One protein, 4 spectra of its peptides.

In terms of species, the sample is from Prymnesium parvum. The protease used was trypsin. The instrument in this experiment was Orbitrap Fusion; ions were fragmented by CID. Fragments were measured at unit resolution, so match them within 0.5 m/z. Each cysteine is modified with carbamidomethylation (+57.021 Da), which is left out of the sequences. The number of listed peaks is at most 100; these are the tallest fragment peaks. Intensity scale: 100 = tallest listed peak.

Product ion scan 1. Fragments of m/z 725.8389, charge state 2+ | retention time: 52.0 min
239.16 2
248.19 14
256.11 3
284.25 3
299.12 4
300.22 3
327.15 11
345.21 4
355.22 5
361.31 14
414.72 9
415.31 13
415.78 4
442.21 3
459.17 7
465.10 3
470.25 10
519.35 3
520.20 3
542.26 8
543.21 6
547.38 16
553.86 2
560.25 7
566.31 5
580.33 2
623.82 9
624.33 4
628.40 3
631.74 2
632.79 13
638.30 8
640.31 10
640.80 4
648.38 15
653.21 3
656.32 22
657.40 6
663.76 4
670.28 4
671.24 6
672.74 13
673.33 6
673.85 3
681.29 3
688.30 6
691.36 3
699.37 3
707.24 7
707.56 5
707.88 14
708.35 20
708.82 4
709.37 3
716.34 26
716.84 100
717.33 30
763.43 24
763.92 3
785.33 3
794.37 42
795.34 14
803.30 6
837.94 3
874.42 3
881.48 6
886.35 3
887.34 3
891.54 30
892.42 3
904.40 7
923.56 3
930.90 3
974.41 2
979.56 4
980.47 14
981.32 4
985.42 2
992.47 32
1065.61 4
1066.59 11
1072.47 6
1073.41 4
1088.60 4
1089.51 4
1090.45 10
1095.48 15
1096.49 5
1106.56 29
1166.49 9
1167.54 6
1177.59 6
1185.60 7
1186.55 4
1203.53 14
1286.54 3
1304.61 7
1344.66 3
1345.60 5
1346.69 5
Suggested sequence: ADSANTQDTWITK
How sure: 99%
Peak annotations:
mz,ion
248.19,y2
256.11,b3-H2O
327.15,b4-H2O
345.21,b4
361.31,y3
442.21,b5-NH3
459.17,b5
542.26,b6-H2O
547.38,y4
560.25,b6
623.82,y11-H2O++
632.79,y11++
648.38,y5
670.28,b7-H2O
671.24,b7-NH3
688.30,b7
716.84,p-H2O++
763.43,y6
785.33,b8-H2O
803.30,b8
874.42,y7-NH3
886.35,b9-H2O
891.54,y7
892.42,y7 isotope
904.40,b9
992.47,y8
1072.47,b10-H2O
1088.60,y9-H2O
1090.45,b10
1106.56,y9
1177.59,y10
1185.60,b11-H2O
1203.53,b11
1286.54,b12-H2O
1304.61,b12

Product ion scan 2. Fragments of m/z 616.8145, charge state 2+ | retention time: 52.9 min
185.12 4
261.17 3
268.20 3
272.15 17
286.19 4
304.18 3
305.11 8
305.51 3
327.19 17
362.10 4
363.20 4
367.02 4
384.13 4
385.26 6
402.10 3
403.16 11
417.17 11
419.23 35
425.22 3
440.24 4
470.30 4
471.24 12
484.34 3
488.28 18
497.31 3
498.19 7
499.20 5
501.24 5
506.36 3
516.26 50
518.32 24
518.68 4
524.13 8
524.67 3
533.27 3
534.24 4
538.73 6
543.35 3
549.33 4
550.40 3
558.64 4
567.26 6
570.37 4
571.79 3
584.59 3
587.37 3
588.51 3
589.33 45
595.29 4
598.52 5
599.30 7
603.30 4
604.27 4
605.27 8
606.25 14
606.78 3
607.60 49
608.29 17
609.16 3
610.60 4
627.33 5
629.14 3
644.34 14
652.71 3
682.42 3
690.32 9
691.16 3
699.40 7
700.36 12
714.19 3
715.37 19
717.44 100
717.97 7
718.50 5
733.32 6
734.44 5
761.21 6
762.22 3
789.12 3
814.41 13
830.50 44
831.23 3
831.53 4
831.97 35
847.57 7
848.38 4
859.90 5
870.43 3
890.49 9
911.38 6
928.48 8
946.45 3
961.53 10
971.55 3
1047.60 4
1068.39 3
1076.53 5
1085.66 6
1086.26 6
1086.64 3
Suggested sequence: VGDMIQAVNGTK
How sure: 99%
Peak annotations:
mz,ion
272.15,b3
305.11,y3
385.26,b4-H2O
403.16,b4
419.23,y4
488.28,a5
498.19,b5-H2O
501.24,y5-NH3
516.26,b5
518.32,y5
589.33,y6
607.60,p-H2O++
627.33,b6-NH3
644.34,b6
699.40,y7-H2O
700.36,y7-NH3
715.37,b7
717.44,y7
814.41,b8
830.50,y8
928.48,b9
961.53,y9
1076.53,y10

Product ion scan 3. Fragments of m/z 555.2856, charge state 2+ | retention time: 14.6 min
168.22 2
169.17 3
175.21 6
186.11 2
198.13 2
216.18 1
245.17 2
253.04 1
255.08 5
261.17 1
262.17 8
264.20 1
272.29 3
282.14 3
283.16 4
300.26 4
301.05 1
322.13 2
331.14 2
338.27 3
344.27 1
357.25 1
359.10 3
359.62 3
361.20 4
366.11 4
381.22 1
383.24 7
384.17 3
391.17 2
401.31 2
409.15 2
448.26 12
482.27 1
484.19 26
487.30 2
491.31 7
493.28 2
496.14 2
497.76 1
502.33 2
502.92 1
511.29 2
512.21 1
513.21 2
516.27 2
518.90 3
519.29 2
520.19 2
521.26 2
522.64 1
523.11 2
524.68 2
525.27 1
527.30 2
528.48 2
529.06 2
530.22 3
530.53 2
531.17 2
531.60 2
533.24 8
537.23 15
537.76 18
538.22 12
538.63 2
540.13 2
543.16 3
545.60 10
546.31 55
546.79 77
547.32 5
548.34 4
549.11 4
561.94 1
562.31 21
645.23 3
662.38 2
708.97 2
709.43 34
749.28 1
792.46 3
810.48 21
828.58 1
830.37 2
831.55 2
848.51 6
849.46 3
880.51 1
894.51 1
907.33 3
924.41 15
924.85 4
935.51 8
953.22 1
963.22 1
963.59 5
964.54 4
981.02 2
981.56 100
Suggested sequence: KGNTFNSVSR
How sure: 99%
Peak annotations:
mz,ion
169.17,b2-NH3
175.21,y1
245.17,y2-NH3
262.17,y2
272.29,a3
282.14,b3-H2O
283.16,b3-NH3
300.26,b3
361.20,y3
383.24,b4-H2O
448.26,y4
491.31,y9++
546.31,p-H2O++
548.34,b5
562.31,y5
709.43,y6
792.46,y7-H2O
810.48,y7
830.37,b8-H2O
848.51,b8
849.46,b8 isotope
924.41,y8
935.51,b9
963.59,y9-H2O
981.56,y9

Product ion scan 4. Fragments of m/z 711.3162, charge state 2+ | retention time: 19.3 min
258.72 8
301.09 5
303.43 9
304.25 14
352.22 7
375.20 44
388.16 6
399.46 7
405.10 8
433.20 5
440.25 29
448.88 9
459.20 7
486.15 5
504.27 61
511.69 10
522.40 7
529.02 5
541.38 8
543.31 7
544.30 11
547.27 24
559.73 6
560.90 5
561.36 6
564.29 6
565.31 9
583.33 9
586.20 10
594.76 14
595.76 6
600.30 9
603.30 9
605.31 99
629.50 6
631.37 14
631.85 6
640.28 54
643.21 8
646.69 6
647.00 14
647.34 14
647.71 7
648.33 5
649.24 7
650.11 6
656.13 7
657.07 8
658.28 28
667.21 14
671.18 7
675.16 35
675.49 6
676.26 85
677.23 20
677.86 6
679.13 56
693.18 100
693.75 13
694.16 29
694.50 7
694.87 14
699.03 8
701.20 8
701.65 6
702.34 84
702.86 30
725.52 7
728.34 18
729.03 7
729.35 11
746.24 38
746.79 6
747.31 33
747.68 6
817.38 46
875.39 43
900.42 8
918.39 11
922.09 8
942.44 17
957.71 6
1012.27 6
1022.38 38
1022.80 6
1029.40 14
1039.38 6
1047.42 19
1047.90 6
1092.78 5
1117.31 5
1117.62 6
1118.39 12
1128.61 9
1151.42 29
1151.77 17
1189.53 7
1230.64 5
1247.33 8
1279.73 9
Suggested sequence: AAQEM[+15.9949]QAATEAER
How sure: 99%
Peak annotations:
mz,ion
304.25,y2
375.20,y3
486.15,y4-H2O
504.27,y4
511.69,y9++
547.27,b5
605.31,y5
640.28,y11++
658.28,b6-NH3 or y6-H2O
675.16,b6
676.26,y6
677.23,y6 isotope
702.34,p-H2O++
728.34,b7-H2O
746.24,b7
747.31,y7
817.38,b8
875.39,y8
900.42,b9-H2O
918.39,b9
1022.38,y9
1029.40,b10-H2O
1047.42,b10
1118.39,b11
1151.42,y10
1279.73,y11

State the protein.
Calmodulin (AB1Y20_001329, A0AB34KD48).